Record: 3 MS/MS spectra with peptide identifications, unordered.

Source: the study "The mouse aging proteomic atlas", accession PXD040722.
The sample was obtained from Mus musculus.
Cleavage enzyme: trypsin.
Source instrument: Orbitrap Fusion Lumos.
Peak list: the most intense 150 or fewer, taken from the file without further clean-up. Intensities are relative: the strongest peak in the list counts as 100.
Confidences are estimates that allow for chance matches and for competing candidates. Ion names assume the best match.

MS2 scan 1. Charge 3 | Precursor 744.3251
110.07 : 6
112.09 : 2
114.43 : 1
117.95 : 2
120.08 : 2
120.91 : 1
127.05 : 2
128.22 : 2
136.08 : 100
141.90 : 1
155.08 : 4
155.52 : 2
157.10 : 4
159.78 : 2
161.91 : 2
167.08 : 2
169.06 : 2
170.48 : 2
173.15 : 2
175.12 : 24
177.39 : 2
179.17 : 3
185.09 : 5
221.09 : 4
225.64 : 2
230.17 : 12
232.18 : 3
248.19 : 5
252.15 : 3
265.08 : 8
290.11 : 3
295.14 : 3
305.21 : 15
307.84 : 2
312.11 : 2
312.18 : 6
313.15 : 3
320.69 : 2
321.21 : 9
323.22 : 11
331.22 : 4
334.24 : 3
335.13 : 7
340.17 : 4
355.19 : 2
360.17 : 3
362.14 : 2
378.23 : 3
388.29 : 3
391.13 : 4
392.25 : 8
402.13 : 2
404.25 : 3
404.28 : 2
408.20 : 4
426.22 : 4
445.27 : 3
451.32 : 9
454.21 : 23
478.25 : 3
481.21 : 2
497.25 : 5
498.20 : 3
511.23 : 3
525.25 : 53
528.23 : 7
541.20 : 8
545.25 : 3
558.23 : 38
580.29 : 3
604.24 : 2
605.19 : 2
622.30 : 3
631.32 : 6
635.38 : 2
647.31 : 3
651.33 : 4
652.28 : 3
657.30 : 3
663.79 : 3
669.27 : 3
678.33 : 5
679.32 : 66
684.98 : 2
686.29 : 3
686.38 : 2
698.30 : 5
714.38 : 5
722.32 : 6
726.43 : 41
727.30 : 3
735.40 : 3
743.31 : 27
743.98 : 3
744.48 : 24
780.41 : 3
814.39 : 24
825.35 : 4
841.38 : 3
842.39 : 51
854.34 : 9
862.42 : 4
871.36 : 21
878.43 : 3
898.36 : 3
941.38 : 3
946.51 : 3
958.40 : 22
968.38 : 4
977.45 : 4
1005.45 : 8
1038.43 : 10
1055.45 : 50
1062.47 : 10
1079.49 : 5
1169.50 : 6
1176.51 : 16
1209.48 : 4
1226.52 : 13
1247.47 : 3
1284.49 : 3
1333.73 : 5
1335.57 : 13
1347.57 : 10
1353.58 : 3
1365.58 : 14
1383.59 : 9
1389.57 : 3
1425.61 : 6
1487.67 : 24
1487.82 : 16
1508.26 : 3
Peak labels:
175.12 → y1+
312.18 → y2+
558.23 → y4+
686.29 → y5+
871.36 → y7+
958.40 → y8+
1055.45 → y9+
528.23 → y9++
1169.50 → y10+
1226.52 → y11+
1389.57 → y12+
454.21 → b1+
525.25 → b2+
622.30 → b3+
679.32 → b4+
842.39 → b5+
1005.45 → b6+
1062.47 → b7+
1176.51 → b8+
541.20 → y4-NH3+
669.27 → y5-NH3+
335.13 → y5-NH3++
854.34 → y7-NH3+
941.38 → y8-NH3+
1038.43 → y9-NH3+
1209.48 → y11-NH3+
426.22 → a1+
497.25 → a2+
651.33 → a4+
814.39 → a5+
977.45 → a6+
155.08 → internal PG
157.10 → internal PS-CO
167.08 → internal PS-H2O
185.09 → internal PS
221.09 → internal GY
295.14 → internal PSQ-H2O
313.15 → internal PSQ
481.21 → internal PGYY
498.20 → internal YYGN
652.28 → internal PGYYGN
110.07 → immonium H
112.09 → immonium R-NH3
136.08 → immonium Y
305.21 → tag ion
Peptide call: [+304.2071]-C[+45.9877]APGYYGNPSQGQPC[+45.9877]HR
Reliability: 0.90
Lower-ranked matches: none in contention
Precursor neutral mass: 2229.953 Da

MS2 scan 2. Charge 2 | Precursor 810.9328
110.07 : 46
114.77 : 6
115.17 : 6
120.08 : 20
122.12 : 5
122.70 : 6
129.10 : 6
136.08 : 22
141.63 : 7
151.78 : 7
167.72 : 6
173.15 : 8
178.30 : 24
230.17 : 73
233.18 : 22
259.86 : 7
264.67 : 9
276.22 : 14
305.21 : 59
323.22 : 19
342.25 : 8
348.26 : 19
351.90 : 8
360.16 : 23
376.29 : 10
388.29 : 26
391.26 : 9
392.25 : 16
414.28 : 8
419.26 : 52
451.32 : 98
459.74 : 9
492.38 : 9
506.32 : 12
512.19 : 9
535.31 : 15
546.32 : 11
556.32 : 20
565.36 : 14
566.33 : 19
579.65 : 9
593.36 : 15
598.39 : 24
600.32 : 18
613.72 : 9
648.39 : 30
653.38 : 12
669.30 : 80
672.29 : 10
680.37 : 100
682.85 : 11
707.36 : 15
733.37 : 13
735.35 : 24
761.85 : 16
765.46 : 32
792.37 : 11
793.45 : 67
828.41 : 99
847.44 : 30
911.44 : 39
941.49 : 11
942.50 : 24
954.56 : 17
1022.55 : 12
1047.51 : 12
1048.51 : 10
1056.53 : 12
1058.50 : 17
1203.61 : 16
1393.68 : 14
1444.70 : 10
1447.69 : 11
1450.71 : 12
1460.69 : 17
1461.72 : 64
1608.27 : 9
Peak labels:
451.32 → y1+
600.32 → y2+
828.41 → y4+
941.49 → y5+
419.26 → b1+
566.33 → b2+
680.37 → b3+
793.45 → b4+
391.26 → a1+
765.46 → a4+
120.08 → immonium F
305.21 → tag ion
Peptide call: [+304.2071]-NFNLPMC[+45.9877]K[+304.2071]
Reliability: 0.90
Lower-ranked matches: none in contention
Precursor neutral mass: 1619.851 Da

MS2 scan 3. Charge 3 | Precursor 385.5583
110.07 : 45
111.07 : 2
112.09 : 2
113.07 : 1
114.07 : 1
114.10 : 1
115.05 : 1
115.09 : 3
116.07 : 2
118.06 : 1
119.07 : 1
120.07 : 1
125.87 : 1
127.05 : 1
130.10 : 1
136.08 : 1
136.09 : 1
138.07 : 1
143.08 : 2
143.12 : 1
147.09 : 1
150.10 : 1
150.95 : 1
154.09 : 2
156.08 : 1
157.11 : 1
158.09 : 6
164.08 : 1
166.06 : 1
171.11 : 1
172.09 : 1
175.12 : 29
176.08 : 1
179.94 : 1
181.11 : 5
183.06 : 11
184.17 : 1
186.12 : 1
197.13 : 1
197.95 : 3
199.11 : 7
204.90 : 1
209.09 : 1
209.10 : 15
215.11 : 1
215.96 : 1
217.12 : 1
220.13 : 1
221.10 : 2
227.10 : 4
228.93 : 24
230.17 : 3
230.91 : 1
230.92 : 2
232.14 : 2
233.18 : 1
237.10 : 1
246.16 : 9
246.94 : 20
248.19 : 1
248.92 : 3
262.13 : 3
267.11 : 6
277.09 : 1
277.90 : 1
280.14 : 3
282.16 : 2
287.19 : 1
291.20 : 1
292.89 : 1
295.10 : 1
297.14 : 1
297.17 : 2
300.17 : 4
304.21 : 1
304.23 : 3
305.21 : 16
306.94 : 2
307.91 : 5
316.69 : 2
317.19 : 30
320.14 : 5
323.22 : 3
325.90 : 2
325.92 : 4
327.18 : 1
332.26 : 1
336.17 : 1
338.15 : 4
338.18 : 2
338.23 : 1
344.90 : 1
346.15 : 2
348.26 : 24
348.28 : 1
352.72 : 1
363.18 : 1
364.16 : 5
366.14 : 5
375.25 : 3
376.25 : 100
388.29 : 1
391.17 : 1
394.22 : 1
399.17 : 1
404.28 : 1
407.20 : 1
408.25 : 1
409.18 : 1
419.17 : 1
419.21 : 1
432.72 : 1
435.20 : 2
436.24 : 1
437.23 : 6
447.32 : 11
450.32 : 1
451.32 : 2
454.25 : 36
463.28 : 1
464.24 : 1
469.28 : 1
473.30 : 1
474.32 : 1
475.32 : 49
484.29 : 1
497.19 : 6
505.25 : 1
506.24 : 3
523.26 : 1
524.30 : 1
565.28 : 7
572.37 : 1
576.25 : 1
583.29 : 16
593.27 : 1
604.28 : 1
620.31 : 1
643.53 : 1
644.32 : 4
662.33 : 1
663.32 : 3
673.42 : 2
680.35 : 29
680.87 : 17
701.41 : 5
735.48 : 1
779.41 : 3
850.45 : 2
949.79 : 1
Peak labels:
175.12 → y1+
246.16 → y2+
317.19 → y3+
454.25 → y4+
583.29 → y5+
680.35 → y6+
779.41 → y7+
376.25 → b1+
475.32 → b2+
572.37 → b3+
701.41 → b4+
157.11 → y1-H2O+
158.09 → y1-NH3+
300.17 → y3-NH3+
436.24 → y4-H2O+
437.23 → y4-NH3+
565.28 → y5-H2O+
662.33 → y6-H2O+
663.32 → y6-NH3+
348.26 → a1+
447.32 → a2+
673.42 → a4+
115.09 → internal AA-CO
143.08 → internal AA
181.11 → internal HA-CO
197.13 → internal VP
199.11 → internal PE-CO
209.09 → internal PE-H2O
209.10 → internal HA
227.10 → internal PE
267.11 → internal EH
280.14 → internal HAA
320.14 → internal EHA-H2O
338.15 → internal EHA
346.15 → internal PEH-H2O
364.16 → internal PEH
409.18 → internal EHAA
435.20 → internal PEHA
506.24 → internal PEHAA
110.07 → immonium H
112.09 → immonium R-NH3
305.21 → tag ion
111.07 → immonium H isotope
Peptide call: [TMTpro]-AVPEHAAR
Reliability: 0.99
Lower-ranked matches: none in contention
Precursor mass error: +0.2 ppm
Cleavages seen: 7 of 7
Precursor neutral mass: 1153.653 Da